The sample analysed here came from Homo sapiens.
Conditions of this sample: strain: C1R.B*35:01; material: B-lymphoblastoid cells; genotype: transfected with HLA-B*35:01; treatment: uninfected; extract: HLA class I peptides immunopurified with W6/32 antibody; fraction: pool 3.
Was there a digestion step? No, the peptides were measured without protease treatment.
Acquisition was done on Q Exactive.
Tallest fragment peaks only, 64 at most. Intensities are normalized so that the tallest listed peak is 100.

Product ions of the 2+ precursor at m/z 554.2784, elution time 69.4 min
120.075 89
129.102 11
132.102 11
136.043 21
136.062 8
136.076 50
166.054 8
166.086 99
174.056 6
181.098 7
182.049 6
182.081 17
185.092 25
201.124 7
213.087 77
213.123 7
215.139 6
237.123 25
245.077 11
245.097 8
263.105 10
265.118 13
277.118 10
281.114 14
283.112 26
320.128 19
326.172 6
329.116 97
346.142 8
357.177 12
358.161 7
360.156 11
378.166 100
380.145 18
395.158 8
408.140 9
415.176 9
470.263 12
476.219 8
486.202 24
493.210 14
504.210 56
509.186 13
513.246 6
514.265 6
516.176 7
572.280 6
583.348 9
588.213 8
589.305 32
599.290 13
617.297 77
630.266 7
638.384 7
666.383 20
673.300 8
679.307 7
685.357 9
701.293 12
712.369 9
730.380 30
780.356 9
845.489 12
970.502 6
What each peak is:
y1: 166.086
y2: 281.114
y3: 378.166
b2: 245.097
b3: 346.142
b5: 504.210
b6: 617.297
b7: 730.380
y2-18: 263.105
y3-18: 360.156
b2-64: 181.098
b5-18: 486.202
b6-18: 599.290
b7-64: 666.383
b7-18: 712.369
a5: 476.219
a6: 589.305
int(LPD): 326.172
int(PTSA): 357.177
int(PTSAI): 470.263
int(PTSAIL): 583.348
Rank 1: M[Oxidation]PTSAILPDF (99%)
Formula: C50H78N10O16S
Error: +9.4 ppm
Explained intensity: 43%
Source protein: Probable methyltransferase-like protein 25 (METTL25, Q8N6Q8)
Position in protein: 272-281
Organism: Homo sapiens
Observed mass: 1106.542 Da
Order not fixed by the main ion series: M1-P2, S4-A5